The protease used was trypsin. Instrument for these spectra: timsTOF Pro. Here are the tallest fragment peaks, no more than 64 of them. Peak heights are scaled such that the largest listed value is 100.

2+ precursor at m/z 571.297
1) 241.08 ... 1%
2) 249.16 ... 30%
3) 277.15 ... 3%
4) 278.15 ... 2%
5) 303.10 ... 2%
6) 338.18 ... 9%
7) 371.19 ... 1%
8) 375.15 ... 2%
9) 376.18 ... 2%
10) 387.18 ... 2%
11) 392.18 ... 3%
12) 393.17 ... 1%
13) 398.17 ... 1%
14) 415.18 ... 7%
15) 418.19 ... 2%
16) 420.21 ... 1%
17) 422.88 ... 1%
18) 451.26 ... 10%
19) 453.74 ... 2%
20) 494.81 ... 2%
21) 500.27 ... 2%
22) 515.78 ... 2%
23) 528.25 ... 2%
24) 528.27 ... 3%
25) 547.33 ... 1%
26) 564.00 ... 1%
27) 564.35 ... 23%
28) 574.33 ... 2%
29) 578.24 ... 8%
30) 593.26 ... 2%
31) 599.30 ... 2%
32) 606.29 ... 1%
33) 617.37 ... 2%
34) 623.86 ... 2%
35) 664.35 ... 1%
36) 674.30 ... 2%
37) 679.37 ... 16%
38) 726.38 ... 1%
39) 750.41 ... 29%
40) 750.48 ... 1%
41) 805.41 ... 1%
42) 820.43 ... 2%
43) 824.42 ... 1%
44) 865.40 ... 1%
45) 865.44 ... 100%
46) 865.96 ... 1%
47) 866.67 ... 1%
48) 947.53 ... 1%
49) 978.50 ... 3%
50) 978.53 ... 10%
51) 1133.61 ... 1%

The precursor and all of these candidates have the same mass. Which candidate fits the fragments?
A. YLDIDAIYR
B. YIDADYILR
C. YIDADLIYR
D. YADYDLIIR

The answer is C, YIDADLIYR. Matched b and y ions: 7 for A, 8 for B, 10 for C and 1 for D.

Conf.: 99%
Peak labels: 865.44 y7 | 249.16 a2 | 750.41 y6 | 564.35 y4 | 679.37 y5 | 978.53 y8 | 451.26 y3 | 338.18 y2 | 578.24 b5 | 415.18 internal-IDAD | 392.18 b3 | 277.15 b2